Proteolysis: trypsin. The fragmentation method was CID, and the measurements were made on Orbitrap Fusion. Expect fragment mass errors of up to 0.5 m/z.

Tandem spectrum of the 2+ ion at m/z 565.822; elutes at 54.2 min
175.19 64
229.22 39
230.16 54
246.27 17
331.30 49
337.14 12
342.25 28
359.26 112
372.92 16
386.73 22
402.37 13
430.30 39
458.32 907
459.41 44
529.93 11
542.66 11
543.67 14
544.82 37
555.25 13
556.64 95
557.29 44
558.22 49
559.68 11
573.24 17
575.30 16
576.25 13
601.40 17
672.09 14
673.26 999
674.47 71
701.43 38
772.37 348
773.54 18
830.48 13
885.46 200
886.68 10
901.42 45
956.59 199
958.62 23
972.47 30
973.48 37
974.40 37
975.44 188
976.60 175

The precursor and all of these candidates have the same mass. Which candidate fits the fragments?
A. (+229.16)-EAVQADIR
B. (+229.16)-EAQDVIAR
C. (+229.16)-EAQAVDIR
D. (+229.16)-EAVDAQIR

Candidate B. In terms of matched b and y ions, the counts are 7 for A, 14 for B, 9 for C and 7 for D.

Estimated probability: 98%
Fragment annotation: 175.19 y1, 229.22 y2-NH3, 331.30 a1, 359.26 y3 or b1, 386.73 y7 2+, 430.30 b2, 458.32 y4, 459.41 y4 M+1, 556.64 p-H2O 2+, 558.22 b3, 673.26 b4, 701.43 y6, 772.37 y7 or b5, 885.46 b6, 956.59 b7